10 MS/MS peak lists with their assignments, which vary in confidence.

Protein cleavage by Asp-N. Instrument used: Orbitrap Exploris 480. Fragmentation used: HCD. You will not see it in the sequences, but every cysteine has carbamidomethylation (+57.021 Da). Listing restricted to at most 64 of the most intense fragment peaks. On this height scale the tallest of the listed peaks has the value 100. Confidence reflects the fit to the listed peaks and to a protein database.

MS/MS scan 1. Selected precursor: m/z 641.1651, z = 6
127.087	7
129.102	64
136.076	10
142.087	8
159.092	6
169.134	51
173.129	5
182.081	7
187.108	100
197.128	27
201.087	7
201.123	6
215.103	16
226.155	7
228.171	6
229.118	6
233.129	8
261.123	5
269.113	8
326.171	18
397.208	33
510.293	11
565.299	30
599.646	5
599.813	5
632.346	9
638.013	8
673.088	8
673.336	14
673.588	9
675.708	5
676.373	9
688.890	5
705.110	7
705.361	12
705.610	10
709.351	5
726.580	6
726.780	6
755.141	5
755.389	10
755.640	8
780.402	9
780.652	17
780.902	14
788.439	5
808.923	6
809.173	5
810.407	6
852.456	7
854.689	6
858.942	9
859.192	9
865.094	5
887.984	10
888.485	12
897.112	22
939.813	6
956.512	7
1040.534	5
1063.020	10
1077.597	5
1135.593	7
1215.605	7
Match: DVPVEALTTVKPYCN[Deamidated]EIHAQAQLWLKRDPKASY
P(correct): 60%
Other candidates: DVPVEALTTVKPYCNEIHAQAQLWLKRDPKASY at M+1, probability 10%
The 1 Da shift has two readings: isotope or deamidation.
Assignments, assuming the first: 182.081 [y1]; 269.113 [y2]; 565.299 [y5]; 1077.597 [y9]; 632.346 [y10^2]; 688.890 [y11^2]; 788.439 [y13^2]; 887.984 [y15^2]; 956.512 [y16^2]; 638.013 [y16^3]; 675.708 [y17^3]; 810.407 [y20^3]; 897.112 [y22^3]; 939.813 [y23^3]; 215.103 [b2]; 187.108 [a2]; 326.171 [int(PVE)]; 397.208 [int(PVEA)]; 510.293 [int(PVEAL)]; 136.076 [immonium Y]; 159.092 [immonium W]; 888.485 [y15^2 13C]

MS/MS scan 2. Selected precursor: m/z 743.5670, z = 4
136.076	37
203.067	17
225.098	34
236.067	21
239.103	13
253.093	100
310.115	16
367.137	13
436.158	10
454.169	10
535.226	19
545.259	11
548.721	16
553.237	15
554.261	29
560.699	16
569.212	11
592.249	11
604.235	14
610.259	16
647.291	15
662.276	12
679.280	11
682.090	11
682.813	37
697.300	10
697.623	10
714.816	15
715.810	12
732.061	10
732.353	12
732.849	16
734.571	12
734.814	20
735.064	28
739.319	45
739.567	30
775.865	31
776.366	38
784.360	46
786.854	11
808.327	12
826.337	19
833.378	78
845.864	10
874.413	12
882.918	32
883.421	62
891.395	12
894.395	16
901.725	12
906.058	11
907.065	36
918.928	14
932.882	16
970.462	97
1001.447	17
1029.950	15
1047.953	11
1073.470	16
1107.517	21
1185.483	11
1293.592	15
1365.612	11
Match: not identified

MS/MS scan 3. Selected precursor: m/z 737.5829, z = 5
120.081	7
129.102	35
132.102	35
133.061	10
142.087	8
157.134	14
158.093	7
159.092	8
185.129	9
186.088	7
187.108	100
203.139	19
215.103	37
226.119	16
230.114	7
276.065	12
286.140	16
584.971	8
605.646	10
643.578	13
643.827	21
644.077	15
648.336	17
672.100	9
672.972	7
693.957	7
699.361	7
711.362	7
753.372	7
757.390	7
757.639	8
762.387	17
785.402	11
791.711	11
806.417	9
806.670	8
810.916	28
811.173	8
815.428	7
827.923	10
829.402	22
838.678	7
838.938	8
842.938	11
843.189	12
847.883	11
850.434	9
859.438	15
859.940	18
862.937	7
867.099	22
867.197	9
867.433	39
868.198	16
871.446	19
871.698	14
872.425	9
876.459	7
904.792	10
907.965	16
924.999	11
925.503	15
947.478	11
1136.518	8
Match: DCFCKIAAGIKNNSN[Deamidated]GHQLKDLILQKGITQNAL
P(correct): 60%
Other candidates: DCFCKIAAGIKN[Deamidated]NSNGHQLKDLILQKGITQNAL, probability 10%; DCFCKIAAGIKNN[Deamidated]SNGHQLKDLILQKGITQNAL, probability 10%
The peaks do not settle the modification site.
Assignments, assuming the first: 132.102 [y1]; 203.139 [y2]; 276.065 [b2]; 1136.518 [b10]; 847.883 [b15^2]; 672.972 [b18^3]; 753.372 [b20^3]; 791.711 [b21^3]; 829.402 [b22^3]; 867.099 [b23^3]; 904.792 [b24^3]; 947.478 [b25^3]; 185.129 [y2-H2O]; 699.361 [y7-NH3]; 120.081 [immonium F]; 867.433 [b23^3 13C]

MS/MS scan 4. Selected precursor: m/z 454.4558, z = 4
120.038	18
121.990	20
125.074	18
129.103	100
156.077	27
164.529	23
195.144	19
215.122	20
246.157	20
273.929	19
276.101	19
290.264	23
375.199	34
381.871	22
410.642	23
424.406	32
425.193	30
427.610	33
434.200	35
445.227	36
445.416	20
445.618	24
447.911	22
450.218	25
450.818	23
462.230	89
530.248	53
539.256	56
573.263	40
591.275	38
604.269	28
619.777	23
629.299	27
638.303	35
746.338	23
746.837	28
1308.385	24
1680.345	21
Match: KMSETERQSM[Oxidation]ESERA
P(correct): 90%
Assignments: 246.157 [y2]; 375.199 [y3]; 462.230 [y4]; 591.275 [y5]; 619.777 [y10^2]; 539.256 [b9^2]; 573.263 [y5-H2O]; 530.248 [b9-H2O^2]

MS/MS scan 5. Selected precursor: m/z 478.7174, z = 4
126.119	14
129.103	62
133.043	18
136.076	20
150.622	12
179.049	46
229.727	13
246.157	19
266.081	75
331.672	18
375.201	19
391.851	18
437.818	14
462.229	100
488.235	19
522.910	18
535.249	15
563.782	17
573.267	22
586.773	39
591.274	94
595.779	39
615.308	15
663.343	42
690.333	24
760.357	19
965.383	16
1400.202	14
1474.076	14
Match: PKM[Oxidation]SETERQSMESERA
P(correct): 85%
Assignments: 246.157 [y2]; 375.201 [y3]; 462.229 [y4]; 591.274 [y5]; 488.235 [b8^2]; 595.779 [b10^2]; 573.267 [y5-H2O]; 586.773 [b10-H2O^2]

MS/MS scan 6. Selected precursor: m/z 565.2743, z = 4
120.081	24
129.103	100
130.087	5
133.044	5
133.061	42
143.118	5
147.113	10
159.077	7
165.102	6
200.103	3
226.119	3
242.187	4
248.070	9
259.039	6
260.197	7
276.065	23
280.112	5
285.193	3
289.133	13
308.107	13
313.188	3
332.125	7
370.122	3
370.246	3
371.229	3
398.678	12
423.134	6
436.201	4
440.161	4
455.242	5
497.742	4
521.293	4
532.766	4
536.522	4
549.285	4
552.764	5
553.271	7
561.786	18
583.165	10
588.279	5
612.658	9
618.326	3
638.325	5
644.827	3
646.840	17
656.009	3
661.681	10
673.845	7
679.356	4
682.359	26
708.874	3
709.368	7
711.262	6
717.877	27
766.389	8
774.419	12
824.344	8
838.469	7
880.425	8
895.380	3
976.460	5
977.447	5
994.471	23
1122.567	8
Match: DCFCKIAAGIKNNSN[Ammonia-loss]GHQLK
P(correct): 50%
Other candidates: DCFCKIAAGIKNNSNGHQ[Ammonia-loss]LK, probability 15%
The peaks do not settle the modification site.
Assignments, assuming the first: 147.113 [y1]; 260.197 [y2]; 679.356 [y6]; 766.389 [y7]; 880.425 [y8]; 994.471 [y9]; 497.742 [y9^2]; 1122.567 [y10]; 561.786 [y10^2]; 618.326 [y11^2]; 646.840 [y12^2]; 682.359 [y13^2]; 455.242 [y13^3]; 717.877 [y14^2]; 774.419 [y15^2]; 838.469 [y16^2]; 612.658 [y17^3]; 661.681 [y18^3]; 536.522 [y19^4]; 276.065 [b2]; 423.134 [b3]; 583.165 [b4]; 711.262 [b5]; 824.344 [b6]; 895.380 [b7]; 129.103 [y1-H2O]; 130.087 [y1-NH3]; 242.187 [y2-H2O]; 370.246 [y3-H2O]; 371.229 [y3-NH3]; 976.460 [y9-H2O]; 977.447 [y9-NH3]; 553.271 [y10-NH3^2]; 638.325 [y12-NH3^2]; 673.845 [y13-NH3^2]; 708.874 [y14-H2O^2]; 709.368 [y14-NH3^2]; 248.070 [a2]; 200.103 [int(AAG)]; 280.112 [int(CF-CO)]; 289.133 [int(CK)]; 308.107 [int(CF)]; 313.188 [int(IAAG)]; 436.201 [int(FCK)]; 549.285 [int(FCKI)]; 120.081 [immonium F]; 133.044 [immonium C(cam)]

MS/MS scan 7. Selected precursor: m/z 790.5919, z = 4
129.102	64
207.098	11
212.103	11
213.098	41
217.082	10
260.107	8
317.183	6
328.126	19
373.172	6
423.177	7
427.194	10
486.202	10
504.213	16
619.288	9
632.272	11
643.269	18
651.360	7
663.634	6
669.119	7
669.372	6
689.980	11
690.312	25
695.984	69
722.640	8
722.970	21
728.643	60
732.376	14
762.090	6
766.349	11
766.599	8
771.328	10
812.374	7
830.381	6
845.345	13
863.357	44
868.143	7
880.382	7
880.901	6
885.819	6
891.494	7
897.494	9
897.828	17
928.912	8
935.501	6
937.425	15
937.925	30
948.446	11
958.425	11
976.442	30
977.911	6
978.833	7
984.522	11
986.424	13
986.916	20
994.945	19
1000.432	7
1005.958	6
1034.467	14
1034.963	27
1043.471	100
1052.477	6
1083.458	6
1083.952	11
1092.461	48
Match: DEKMQSSGIPNGGHIRQES[Phospho]QEQSEVDHG
P(correct): 90%
Assignments: 213.098 [y2]; 328.126 [y3]; 427.194 [y4]; 643.269 [y6]; 771.328 [y7]; 986.916 [y17^2]; 1092.461 [y19^2]; 728.643 [y19^3]; 373.172 [b3]; 504.213 [b4]; 632.272 [b5]; 863.357 [b8]; 976.442 [b9]; 812.374 [y14-H3PO4^2]; 880.901 [y15-H3PO4^2]; 937.925 [y17-H3PO4^2]; 977.911 [y17-H2O^2]; 994.945 [y18-H3PO4^2]; 1043.471 [y19-H3PO4^2]; 1083.458 [y19-H2O^2]; 1083.952 [y19-NH3^2]; 486.202 [b4-H2O]; 845.345 [b8-H2O]; 423.177 [b8-H2O^2]; 958.425 [b9-H2O]; 217.082 [a2]; 948.446 [a9]; 212.103 [int(PN)]; 260.107 [int(MQ)]

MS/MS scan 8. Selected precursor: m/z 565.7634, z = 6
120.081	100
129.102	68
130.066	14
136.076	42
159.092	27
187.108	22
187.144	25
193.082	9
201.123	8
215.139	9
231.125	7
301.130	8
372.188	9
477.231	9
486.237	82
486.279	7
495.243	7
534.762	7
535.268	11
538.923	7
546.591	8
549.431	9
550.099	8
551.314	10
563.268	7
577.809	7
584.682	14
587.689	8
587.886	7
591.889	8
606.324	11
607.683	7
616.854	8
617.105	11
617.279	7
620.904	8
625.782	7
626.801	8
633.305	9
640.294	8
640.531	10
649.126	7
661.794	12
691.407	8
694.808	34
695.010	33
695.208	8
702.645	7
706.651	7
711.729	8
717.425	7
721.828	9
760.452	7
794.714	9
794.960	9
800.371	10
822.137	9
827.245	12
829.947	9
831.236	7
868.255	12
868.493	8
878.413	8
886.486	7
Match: DSNSRRATT[Phospho]PLYHGFKEVEENWSKHFSS
P(correct): 30%
Other candidates: DS[Phospho]NSRRATTPLYHGFKEVEENWSKHFSS, probability 30%; DSNS[Phospho]RRATTPLYHGFKEVEENWSKHFSS, probability 20%; DSNSRRAT[Phospho]TPLYHGFKEVEENWSKHFSS, probability 10%
The peaks do not settle the modification site.
Assignments, assuming the first: 193.082 [y2]; 878.413 [y7]; 625.782 [y10^2]; 546.591 [y27^6]; 640.294 [b11^2]; 721.828 [b12^2]; 486.237 [b9-H3PO4^2]; 534.762 [b10-H3PO4^2]; 549.431 [parent-H3PO4^6]; 120.081 [immonium F]; 136.076 [immonium Y]; 159.092 [immonium W]

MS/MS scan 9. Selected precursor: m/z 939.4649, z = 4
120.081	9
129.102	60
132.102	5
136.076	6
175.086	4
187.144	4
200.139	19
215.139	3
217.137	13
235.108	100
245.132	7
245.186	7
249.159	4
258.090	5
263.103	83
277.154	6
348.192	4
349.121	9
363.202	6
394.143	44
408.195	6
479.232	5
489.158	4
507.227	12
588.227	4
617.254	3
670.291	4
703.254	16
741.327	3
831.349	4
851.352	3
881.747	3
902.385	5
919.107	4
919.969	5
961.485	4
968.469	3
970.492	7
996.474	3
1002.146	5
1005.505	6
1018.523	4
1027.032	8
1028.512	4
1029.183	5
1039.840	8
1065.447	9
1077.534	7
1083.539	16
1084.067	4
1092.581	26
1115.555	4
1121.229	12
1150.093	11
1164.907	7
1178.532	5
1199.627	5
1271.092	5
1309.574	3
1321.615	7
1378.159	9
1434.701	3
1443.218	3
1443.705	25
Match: DFMLYAKPCCAVDPIENEEDRKKAVSNIN[Deamidated]TLL
P(correct): 30%
Other candidates: DFMLYAKPCCAVDPIENEEDRKKAVSN[Deamidated]INTLL, probability 30%; DFMLYAKPCCAVDPIEN[Deamidated]EEDRKKAVSNINTLL, probability 25%
The peaks do not settle the modification site.
Assignments, assuming the first: 132.102 [y1]; 245.186 [y2]; 1092.581 [y19^2]; 1150.093 [y20^2]; 1199.627 [y21^2]; 1443.705 [y25^2]; 1005.505 [y26^3]; 1029.183 [y27^3]; 1083.539 [y28^3]; 1121.229 [y29^3]; 1164.907 [y30^3]; 263.103 [b2]; 394.143 [b3]; 507.227 [b4]; 670.291 [b5]; 741.327 [b6]; 1084.067 [y19-NH3^2]; 1434.701 [y25-H2O^2]; 235.108 [a2]; 479.232 [a4]; 187.144 [int(TL-CO)]; 200.139 [int(AK)]; 215.139 [int(TL)]; 217.137 [int(ML-CO)]; 245.132 [int(ML)]; 249.159 [int(LY-CO)]; 258.090 [int(PC)]; 277.154 [int(LY)]; 348.192 [int(LYA)]; 363.202 [int(YAK)]; 408.195 [int(MLY)]; 489.158 [int(PCCA)]; 588.227 [int(PCCAV)]; 703.254 [int(PCCAVD)]; 120.081 [immonium F]; 136.076 [immonium Y]

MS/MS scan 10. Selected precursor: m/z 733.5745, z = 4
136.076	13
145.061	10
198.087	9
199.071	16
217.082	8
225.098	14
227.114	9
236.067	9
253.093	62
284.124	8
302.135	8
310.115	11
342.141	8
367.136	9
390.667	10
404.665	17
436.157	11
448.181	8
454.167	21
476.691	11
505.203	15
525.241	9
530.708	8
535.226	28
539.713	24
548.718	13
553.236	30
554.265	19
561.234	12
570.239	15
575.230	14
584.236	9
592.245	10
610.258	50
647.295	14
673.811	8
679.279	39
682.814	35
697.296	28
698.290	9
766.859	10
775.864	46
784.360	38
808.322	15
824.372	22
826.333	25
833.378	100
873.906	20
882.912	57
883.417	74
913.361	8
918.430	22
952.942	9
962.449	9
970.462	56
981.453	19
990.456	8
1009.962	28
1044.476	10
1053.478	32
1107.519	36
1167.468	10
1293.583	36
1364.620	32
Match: unknown